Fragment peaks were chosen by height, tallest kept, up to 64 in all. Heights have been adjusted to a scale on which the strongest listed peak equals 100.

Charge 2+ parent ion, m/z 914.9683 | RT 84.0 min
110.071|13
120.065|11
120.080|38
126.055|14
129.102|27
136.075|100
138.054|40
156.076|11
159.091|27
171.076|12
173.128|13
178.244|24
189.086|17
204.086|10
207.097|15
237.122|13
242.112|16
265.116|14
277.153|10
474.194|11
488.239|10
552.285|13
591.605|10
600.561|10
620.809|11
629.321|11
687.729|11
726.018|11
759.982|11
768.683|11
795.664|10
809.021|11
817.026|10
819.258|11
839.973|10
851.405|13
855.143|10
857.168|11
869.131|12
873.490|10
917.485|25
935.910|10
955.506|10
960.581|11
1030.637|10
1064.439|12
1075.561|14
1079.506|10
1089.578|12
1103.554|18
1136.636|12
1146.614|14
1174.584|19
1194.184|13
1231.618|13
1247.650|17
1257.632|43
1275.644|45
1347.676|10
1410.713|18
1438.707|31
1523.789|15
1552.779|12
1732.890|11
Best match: ADTVFRLNWATYLAST (90%)
PTMs: none
Calculated mass: 1827.9155 Da
Error: +3.6 ppm
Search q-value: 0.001
Species: Homo sapiens
Order not fixed by the main ion series: A1-N8, L13-A14
Fragment matches: 136.075 immonium Y; 1275.644 b11; 1257.632 b11-H2O; 120.080 immonium F; 1438.707 b12; 159.091 immonium W; 917.485 b8; 1174.584 b10; 1103.554 b9; 1410.713 a12; 1247.650 a11; 189.086 y2-H2O; 1523.789 y13-H2O; 207.097 y2; 265.116 int TY; 1075.561 a9; 237.122 int TY-CO; 552.285 b9^2; 120.065 y1; 629.321 b11-H2O^2; 277.153 int YL

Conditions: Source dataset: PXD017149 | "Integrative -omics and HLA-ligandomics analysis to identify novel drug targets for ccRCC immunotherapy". Taxon: Homo sapiens. HLA class I (W6/32) and class II (Tü39, L243) peptide complexes immunoaffinity purified from tissue; peptides analysed by reversed-phase nanoLC-MS/MS on LTQ Orbitrap, five technical replicates per sample; Proteome Discoverer search, unspecific cleavage, 5% FDR. Sample details: material: tumor tissue; clinical group: clear cell renal cell carcinoma; extract: HLA class II peptides (Tü39 and L243 immunoprecipitation). The peptides were not produced by a protease digestion step. The instrument in this experiment was LTQ Orbitrap; ions were fragmented by HCD.